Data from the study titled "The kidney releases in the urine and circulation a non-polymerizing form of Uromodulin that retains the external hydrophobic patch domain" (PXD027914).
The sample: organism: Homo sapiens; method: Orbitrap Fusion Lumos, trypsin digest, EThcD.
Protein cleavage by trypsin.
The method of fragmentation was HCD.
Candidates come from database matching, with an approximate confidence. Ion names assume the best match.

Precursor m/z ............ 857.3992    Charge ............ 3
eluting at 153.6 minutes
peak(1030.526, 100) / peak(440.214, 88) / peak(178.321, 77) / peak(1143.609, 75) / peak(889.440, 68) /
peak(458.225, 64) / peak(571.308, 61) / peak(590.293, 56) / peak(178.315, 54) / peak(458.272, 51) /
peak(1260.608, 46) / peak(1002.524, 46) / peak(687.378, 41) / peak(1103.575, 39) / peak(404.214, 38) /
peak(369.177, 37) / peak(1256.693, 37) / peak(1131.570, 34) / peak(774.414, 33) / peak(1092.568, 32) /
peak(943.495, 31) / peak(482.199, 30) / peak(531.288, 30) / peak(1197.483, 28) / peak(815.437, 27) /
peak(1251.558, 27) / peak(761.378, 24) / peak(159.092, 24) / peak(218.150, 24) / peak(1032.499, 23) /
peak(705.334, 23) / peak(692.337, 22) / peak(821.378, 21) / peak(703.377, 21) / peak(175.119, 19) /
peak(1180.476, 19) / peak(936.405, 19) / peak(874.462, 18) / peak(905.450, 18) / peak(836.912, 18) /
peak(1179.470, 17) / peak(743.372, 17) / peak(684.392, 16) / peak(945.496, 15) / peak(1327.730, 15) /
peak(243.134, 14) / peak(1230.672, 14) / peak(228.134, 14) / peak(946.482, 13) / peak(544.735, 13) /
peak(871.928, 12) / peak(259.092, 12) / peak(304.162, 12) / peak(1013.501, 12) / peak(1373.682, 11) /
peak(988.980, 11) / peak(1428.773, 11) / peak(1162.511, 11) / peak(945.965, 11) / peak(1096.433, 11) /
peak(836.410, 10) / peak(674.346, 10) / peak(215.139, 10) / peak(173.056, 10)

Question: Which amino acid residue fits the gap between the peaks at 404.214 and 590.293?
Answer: That is a gap of 186.079, so it matches tryptophan (W) (residue mass 186.079).

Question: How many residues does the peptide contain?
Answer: It has 22 residues.

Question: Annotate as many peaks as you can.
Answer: {"218.150": "y2 +AK", "404.214": "y4 +GE", "590.293": "y5 +W", "703.377": "y6 +L", "774.414": "y7 +A", "889.440": "y8 +D", "1002.524": "y9 +L", "1131.570": "y10 +E", "1260.608": "y11 +E", "1373.682": "y12 +L", "482.199": "b4", "692.337": "b6 +PI", "821.378": "b7 +E", "936.405": "b8 +D", "1096.433": "b9 +C(cam)", "1197.483": "b10 +T", "1179.470": "b10-H2O", "159.092": "imm(W)", "1180.476": "b10-H2O isotope"}

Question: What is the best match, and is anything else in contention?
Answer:
- DTHQPIEDC(cam)TLEELDALWGEAK (prob. 99%)

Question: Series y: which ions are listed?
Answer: y2, y4, y5, y6, y7, y8, y9, y10, y11 and y12.